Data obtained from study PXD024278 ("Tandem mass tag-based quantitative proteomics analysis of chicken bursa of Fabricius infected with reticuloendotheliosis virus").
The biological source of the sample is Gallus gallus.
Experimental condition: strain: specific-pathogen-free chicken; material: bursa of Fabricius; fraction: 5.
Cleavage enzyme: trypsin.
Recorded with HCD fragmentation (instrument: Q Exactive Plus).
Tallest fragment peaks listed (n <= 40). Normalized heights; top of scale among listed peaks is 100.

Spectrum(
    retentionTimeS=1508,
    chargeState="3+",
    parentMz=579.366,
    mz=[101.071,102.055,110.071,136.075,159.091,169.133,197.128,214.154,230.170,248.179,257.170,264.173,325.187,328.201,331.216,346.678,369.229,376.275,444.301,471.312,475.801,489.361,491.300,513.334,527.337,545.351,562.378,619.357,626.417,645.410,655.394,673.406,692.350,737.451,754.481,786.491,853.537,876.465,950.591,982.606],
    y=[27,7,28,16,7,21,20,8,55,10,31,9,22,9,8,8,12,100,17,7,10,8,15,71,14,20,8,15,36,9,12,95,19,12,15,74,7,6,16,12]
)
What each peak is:
* 376.28 = y1 +K[+229.1629]
* 513.33 = y2 +H
* 257.17 = y2^2
* 626.42 = y3 +L
* 754.48 = y4 +Q
* 853.54 = y5 +V
* 950.59 = y6 +P
* 475.80 = y6^2
* 331.22 = b1 +[+229.1629]-T
* 444.30 = b2 +I
* 545.35 = b3 +T
* 673.41 = b4 +Q
* 786.49 = b5 +L
* 982.61 = b7 +PV
* 737.45 = y4-17
* 369.23 = y4-17^2
* 527.34 = b3-18
* 655.39 = b4-18
* 645.41 = a4
* 169.13 = PV-28 internal
* 197.13 = PV internal
* 325.19 = PVQ internal
* 101.07 = immonium Q
* 110.07 = immonium H
* 230.17 = intact tag
Match: [+229.1629]-TITQLPVQLHK[+229.1629]
Assignment confidence: 0.99
Chemical formula: C74[13C]8H140N18[15N]2O20
Bonds covered: 10 of 10
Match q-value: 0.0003
From protein: CUB domain containing protein 1 (CDCP1, A0A8V0Z218)
Position in protein: 430-440
Measured neutral mass: 1735.076 Da
Residues the ladder does not order: none